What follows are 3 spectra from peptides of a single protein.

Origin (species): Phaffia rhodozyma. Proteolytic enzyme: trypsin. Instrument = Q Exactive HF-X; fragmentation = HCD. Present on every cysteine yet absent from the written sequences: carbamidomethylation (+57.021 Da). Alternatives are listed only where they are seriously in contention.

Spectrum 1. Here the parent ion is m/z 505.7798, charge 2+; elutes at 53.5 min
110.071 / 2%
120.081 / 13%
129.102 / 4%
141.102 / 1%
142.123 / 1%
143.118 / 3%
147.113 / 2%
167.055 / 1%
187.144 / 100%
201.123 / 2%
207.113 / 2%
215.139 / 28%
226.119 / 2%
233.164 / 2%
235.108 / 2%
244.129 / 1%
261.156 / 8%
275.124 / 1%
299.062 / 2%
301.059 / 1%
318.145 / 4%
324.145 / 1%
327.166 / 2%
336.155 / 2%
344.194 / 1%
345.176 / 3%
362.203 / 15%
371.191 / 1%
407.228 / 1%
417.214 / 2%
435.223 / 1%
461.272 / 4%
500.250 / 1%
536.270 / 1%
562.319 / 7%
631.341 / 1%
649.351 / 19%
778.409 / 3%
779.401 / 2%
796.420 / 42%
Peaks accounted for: 147.11 [y1+] | 261.16 [y2+] | 461.27 [y4+] | 562.32 [y5+] | 796.42 [y7+] | 215.14 [b2+] | 362.20 [b3+] | 649.35 [b6+] | 129.10 [y1-H2O+] | 244.13 [y2-NH3+] | 345.18 [y3-NH3+] | 778.41 [y7-H2O+] | 344.19 [b3-H2O+] | 631.34 [b6-H2O+] | 187.14 [a2+] | 201.12 [int(TV)] | 207.11 [int(FS-CO)] | 235.11 [int(FS)] | 318.15 [int(FST-H2O)] | 336.16 [int(FST)] | 435.22 [int(FSTV)] | 120.08 [imm(F)]
Proposed peptide: TLFSTVTNK, probability 0.99

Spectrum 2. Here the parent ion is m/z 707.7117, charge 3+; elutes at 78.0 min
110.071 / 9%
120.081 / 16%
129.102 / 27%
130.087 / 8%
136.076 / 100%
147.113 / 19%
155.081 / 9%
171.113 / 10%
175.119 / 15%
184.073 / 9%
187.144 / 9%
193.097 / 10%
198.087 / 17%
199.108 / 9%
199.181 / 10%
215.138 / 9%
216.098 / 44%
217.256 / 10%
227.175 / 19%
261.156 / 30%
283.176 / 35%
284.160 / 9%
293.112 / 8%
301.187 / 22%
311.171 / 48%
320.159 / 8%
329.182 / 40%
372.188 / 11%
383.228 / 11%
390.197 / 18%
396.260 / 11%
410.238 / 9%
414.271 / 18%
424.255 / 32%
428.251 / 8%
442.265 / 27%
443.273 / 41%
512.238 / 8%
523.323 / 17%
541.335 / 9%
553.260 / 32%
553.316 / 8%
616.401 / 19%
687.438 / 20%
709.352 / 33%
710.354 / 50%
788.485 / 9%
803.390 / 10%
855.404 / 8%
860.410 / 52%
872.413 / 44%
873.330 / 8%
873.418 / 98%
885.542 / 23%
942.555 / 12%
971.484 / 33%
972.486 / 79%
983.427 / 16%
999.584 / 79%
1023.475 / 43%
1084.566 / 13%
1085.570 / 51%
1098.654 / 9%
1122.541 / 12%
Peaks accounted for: 147.11 [y1+] | 616.40 [y6+] | 687.44 [y7+] | 788.49 [y8+] | 885.54 [y9+] | 443.27 [y9++] | 942.56 [y10+] | 999.58 [y11+] | 1098.65 [y12+] | 803.39 [b7+] | 860.41 [b8+] | 1023.48 [b9+] | 512.24 [b9++] | 1122.54 [b10+] | 129.10 [y1-H2O+] | 130.09 [y1-NH3+] | 193.10 [b3-NH3++] | 553.26 [b10-NH3++] | 311.17 [int(VGGP)] | 320.16 [int(GYV)] | 136.08 [imm(Y)]
Proposed peptide: KICCIGAGYVGGPTAATIALK, probability 0.99
Apparently also in the isolation window: GGTLLVYGVYENK, 2+, precursor 706.87. Ions: 216.10 [b3+] | 261.16 [y2+] | 329.18 [b4+] | 390.20 [y3+] | 442.27 [b5+] | 541.34 [b6+] | 709.35 [y6+] | 872.41 [y7+] | 971.48 [y8+] | 1084.57 [y9+]

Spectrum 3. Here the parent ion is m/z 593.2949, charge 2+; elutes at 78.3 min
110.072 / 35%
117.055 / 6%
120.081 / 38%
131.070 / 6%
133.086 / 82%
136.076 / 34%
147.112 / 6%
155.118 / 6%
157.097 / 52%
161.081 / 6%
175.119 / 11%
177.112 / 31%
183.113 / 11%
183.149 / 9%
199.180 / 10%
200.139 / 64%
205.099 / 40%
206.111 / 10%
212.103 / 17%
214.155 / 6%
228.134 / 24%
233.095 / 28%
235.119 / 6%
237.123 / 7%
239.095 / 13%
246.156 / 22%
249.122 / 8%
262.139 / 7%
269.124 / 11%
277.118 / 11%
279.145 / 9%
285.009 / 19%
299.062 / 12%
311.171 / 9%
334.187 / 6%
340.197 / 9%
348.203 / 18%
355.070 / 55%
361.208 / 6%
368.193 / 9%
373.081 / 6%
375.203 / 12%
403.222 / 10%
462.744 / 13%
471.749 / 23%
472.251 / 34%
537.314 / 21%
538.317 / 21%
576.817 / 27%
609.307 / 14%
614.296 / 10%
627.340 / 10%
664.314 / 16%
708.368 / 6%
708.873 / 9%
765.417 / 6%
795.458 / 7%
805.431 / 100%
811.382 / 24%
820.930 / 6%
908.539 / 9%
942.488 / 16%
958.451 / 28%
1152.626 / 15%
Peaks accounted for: 147.11 [y1+] | 262.14 [y2+] | 361.21 [y3+] | 664.31 [y6+] | 811.38 [y7+] | 958.45 [y8+] | 228.13 [b2+] | 375.20 [b3+] | 609.31 [b5+] | 200.14 [a2+] | 120.08 [imm(F)]
Proposed peptide: NLFFSTDVDK, probability 0.99

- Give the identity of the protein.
  UDP-glucose 6-dehydrogenase (A0A0F7SRR8).

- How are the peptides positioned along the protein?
  KICCIGAGYVGGPTAATIALK (9-29), NLFFSTDVDK (73-82), TLFSTVTNK (326-334).

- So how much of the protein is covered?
  Covered residues: 40/470 (9%).